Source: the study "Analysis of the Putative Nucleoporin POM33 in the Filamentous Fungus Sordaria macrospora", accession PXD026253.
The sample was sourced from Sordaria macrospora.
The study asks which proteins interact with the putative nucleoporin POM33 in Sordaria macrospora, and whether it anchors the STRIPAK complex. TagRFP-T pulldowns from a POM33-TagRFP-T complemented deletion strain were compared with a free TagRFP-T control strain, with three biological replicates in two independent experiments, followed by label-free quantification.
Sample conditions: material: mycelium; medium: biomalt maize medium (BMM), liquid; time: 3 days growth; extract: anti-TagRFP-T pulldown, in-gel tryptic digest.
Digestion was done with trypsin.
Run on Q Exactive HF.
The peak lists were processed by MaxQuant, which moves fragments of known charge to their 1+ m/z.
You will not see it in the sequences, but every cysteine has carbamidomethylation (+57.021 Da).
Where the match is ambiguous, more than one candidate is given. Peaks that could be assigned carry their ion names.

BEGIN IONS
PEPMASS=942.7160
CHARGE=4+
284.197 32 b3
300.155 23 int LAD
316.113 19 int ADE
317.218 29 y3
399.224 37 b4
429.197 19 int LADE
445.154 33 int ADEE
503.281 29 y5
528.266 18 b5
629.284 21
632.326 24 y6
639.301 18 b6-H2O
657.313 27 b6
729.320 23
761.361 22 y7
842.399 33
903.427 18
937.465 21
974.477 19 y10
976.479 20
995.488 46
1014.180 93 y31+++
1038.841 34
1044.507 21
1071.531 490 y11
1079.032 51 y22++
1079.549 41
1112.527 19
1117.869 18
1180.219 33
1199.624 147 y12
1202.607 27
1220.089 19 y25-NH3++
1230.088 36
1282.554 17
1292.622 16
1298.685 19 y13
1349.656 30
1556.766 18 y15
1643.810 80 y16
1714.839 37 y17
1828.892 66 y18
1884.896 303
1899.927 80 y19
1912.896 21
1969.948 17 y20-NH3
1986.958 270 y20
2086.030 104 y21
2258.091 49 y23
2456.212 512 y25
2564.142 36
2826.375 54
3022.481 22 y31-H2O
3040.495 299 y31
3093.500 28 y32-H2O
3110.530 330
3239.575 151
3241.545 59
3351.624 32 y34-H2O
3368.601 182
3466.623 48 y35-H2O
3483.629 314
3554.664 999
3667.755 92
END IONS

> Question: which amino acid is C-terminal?
That is lysine (K).

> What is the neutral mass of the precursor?
3766.835 Da, calculated as (m/z − 1.00728) × 4.

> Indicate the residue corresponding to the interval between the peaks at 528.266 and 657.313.
The residue matching the gap of 129.047 is glutamate (E), residue mass 129.043.

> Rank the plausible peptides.
VLADEEAGGVENKPTTAVSANASEEVKPGGVEEGEGLK
How sure: 99%

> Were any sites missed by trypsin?
No site was missed.

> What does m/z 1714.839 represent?
The peak at m/z 1714.839 belongs to y17, i.e. the last 17 residues (ASEEVKPGGVEEGEGLK), charge 1+.

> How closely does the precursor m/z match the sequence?
Error -1.0 ppm vs. calculated m/z 942.7169.